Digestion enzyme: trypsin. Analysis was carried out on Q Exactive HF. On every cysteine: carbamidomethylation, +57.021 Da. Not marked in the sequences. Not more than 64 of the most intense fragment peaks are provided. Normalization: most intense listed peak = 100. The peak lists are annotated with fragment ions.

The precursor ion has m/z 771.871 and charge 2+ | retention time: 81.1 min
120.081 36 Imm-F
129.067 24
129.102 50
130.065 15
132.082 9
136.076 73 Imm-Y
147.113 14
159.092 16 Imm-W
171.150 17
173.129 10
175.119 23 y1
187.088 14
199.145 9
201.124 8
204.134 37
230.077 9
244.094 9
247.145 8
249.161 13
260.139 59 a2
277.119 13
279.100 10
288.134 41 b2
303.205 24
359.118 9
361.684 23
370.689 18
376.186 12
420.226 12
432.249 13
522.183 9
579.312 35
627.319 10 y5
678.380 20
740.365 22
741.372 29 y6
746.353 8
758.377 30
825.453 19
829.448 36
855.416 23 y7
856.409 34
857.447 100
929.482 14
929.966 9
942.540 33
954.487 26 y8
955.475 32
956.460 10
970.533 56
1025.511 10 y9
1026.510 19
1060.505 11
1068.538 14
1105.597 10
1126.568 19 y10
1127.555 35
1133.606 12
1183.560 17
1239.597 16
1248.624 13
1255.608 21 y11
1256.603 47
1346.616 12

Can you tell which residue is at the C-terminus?
That is arginine (R).

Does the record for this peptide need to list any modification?
No, none.

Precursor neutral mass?
1541.727 Da, the result of (m/z minus 1.00728) times 2.

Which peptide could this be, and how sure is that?
TWETAVNNAAYFR (confident)

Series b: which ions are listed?
b2.